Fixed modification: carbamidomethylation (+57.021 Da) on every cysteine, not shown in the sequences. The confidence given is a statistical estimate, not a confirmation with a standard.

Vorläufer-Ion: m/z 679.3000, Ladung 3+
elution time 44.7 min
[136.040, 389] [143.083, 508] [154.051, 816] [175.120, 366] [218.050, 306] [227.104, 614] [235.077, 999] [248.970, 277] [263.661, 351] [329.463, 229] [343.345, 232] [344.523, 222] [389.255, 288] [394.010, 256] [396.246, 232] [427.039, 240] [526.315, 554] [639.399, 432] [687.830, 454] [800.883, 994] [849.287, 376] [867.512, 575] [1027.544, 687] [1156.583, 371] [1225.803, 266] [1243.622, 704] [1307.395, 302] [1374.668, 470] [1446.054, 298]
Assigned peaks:
175.12 y(1)
227.10 internal-PE
235.08 b(2)
263.66 y(4)^2+
389.26 y(3)
526.32 y(4)
639.40 y(5)
687.83 y(11)^2+
800.88 y(13)^2+
867.51 y(7)
1027.54 y(8)
1156.58 y(9)
1243.62 y(10)
1374.67 y(11)
Top hit: SM[Oxidation]NSPEMSECDILHTLR
P(correct): 0.99
Also possible: none close
PTMs: oxidation on M2 | Monoisotopic mass: 2034.8809 Da | Bond coverage: 11 of 16 | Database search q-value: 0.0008 | Neutral mass: 2034.878 Da | Cleavage: one end was not made by the enzyme | Order not shown by the fragments: S1-M2, N3-S4, P5-E6, D11-I12, T15-L16

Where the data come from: Cleavage enzyme: trypsin. Note that the data were acquired on Orbitrap Exploris 480 with HCD fragmentation.